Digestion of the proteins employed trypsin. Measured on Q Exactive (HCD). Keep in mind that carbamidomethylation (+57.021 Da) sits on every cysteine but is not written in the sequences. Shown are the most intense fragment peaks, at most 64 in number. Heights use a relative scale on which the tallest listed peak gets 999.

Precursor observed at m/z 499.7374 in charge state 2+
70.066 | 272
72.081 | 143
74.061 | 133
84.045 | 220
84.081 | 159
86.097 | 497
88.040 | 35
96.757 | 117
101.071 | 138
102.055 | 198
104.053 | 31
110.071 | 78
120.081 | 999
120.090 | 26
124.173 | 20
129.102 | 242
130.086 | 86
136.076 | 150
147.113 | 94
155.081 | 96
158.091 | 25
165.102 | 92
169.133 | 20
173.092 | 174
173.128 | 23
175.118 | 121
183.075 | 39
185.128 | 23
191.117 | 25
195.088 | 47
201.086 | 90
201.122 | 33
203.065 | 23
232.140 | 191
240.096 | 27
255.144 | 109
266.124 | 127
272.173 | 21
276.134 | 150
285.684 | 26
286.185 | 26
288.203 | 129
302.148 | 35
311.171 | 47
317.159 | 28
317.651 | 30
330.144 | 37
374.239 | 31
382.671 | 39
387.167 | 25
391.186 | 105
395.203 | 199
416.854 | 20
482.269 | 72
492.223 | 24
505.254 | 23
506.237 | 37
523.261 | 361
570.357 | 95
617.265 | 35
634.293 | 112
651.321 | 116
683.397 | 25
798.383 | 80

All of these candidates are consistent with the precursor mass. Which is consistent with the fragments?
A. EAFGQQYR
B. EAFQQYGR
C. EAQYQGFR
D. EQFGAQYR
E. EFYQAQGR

Choice B (EAFQQYGR). b and y ions matched in the spectrum: 4 for A, 7 for B, 3 for C, 1 for D and 2 for E.

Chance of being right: 99%
Fragment ions: 84.045 = Imm-E-H2O; 101.071 = Imm-Q; 102.055 = a(1); 120.081 = Imm-F; 136.076 = Imm-Y; 158.091 = y(1)-NH3; 173.092 = a(2); 175.118 = y(1); 183.075 = b(2)-H2O; 201.086 = b(2); 232.140 = y(2); 276.134 = internal FQ; 317.651 = y(5)-NH3++; 330.144 = b(3)-H2O; 391.186 = y(6)-NH3++; 395.203 = y(3); 505.254 = y(4)-H2O; 506.237 = y(4)-NH3; 523.261 = y(4); 634.293 = y(5)-NH3; 651.321 = y(5); 798.383 = y(6)
Probably co-isolated: GHAPETSDEPVNLK (3+), giving 147.113 = y(1); 195.088 = b(2); 266.124 = b(3); 374.239 = y(3); 492.223 = b(5); 570.357 = y(5)